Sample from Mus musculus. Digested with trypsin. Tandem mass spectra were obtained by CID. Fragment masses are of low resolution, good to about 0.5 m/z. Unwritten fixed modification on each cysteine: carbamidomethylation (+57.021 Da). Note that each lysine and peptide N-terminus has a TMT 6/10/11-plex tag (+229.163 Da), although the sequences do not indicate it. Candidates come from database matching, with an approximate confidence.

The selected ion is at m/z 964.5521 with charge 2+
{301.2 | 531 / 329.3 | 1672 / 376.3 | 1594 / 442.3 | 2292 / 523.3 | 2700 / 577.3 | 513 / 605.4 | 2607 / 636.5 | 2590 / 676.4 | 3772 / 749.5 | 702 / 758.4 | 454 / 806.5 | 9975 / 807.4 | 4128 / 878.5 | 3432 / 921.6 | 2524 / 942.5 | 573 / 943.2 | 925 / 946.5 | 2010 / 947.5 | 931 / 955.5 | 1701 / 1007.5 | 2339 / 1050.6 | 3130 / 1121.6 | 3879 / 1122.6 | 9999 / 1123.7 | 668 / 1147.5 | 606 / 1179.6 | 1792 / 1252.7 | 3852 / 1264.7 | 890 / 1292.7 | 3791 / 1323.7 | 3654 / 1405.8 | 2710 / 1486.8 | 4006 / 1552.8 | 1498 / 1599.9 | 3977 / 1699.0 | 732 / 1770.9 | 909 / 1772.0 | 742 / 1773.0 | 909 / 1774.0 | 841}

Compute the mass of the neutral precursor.
First m/z − 1.00728, then × 2: 1927.090 Da.

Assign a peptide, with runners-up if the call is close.
  VIYAMAEDGLLFK (almost certain)

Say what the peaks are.
1122.6: b8
806.5: y5
1486.8: y11
1599.9: y12
1121.6: y8
1252.7: y9
1292.7: b10
676.4: b4
1323.7: y10
878.5: b6
1050.6: y7
1405.8: b11
523.3: y2
605.4: b3
636.5: y3
921.6: y6
1007.5: b7
442.3: b2
1179.6: b9
955.5: precursor-H2O++
329.3: b1
376.3: y1
1552.8: b12
1264.7: a10
749.5: y4
1123.7: b8 M+1
301.2: a1
577.3: a3